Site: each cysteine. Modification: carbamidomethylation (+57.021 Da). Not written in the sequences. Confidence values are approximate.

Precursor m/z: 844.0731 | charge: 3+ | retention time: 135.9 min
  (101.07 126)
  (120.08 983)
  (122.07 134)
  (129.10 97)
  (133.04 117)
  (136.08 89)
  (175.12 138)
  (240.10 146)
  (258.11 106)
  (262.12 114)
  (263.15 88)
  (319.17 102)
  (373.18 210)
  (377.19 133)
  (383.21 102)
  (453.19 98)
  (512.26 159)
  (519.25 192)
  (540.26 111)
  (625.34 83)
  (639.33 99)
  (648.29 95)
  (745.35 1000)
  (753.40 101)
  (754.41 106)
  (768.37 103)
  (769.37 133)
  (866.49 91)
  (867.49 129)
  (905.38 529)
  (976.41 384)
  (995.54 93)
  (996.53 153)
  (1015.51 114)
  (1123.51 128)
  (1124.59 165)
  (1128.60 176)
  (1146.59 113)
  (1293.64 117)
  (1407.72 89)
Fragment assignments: [(175.12, "y1 +R"), (319.17, "y3 +GS"), (519.25, "y5 +AE"), (648.29, "y6 +E"), (745.35, "y7 +P"), (373.18, "y7++"), (905.38, "y8 +C"), (453.19, "y8++"), (976.41, "y9 +A"), (258.11, "b2 +EQ"), (1407.72, "b12"), (240.10, "b2-H2O"), (1015.51, "b9-H2O"), (1128.60, "b10-H2O"), (262.12, "FN internal"), (101.07, "imm. Q"), (120.08, "imm. F"), (133.04, "imm. C(cam)")]
Proposed peptides:
1) EQSPLLHLDLFNFACPEAEGSR (90%)
Modified residues: only the fixed ones
Chemical formula: C111H168N30O36S
Calculated monoisotopic mass: 2529.1958 Da
Cleavages seen: 9 of 21
Protein match: Coiled-coil domain-containing protein 177 (Ccdc177, Q3UHB8)
Protein's organism: Mus musculus
Order taken from the database: E1-Q2, S3-N12, A18-E19, G20-S21

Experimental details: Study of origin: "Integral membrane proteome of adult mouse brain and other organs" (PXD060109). The biological source of the sample is Mus musculus. Sample conditions: genotype: wild type; material: forebrain; extract: integral membrane fraction (carbonate-extracted); time: adult. Protein digestion was performed with trypsin.